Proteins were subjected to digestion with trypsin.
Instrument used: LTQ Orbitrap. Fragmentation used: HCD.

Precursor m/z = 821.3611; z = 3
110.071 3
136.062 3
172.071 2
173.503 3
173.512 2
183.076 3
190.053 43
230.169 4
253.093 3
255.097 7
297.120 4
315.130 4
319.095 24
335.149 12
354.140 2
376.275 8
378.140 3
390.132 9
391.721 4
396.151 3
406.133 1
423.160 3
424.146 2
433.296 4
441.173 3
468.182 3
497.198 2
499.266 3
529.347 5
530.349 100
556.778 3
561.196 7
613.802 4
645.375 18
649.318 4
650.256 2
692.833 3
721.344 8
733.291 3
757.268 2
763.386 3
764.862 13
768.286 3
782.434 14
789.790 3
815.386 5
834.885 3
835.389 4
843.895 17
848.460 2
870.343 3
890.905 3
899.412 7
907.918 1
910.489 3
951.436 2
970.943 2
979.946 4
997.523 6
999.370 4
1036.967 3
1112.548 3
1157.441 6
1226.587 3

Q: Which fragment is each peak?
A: {"376.275": "y1", "433.296": "y2", "530.349": "y3", "645.375": "y4", "782.434": "y5", "391.721": "y5(2+)", "910.489": "y6", "997.523": "y7", "499.266": "y7(2+)", "1112.548": "y8", "556.778": "y8(2+)", "1226.587": "y9", "613.802": "y9(2+)", "649.318": "y10(2+)", "692.833": "y11(2+)", "721.344": "y12(2+)", "764.862": "y13(2+)", "815.386": "y14(2+)", "843.895": "y15(2+)", "907.918": "y16(2+)", "951.436": "y17(2+)", "979.946": "y18(2+)", "1036.967": "y19(2+)", "190.053": "b1", "319.095": "b2", "390.132": "b3", "561.196": "b5", "834.885": "y15-H2O(2+)", "835.389": "y15-NH3(2+)", "899.412": "y16-NH3(2+)", "970.943": "y18-H2O(2+)", "255.097": "b2-CH4SO", "497.198": "b5-CH4SO", "172.071": "int. NG", "253.093": "int. HD", "297.120": "int. EAN-H2O", "315.130": "int. EAN", "468.182": "int. DSQH", "110.071": "H immonium", "230.169": "tag ion"}

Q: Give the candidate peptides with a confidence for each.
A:
1. (+42.01)-M(+15.99)EANGSQGTSGSANDSQHDPGK(+229.16): 99%

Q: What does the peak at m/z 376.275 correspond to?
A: The ion observed at m/z 376.275 is y1. It represents the last residue (K), charge 1+.

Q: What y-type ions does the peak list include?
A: y1, y2, y3, y4, y5, y6, y7, y8, y9, y10, y11, y12, y13, y14, y15, y16, y17, y18 and y19.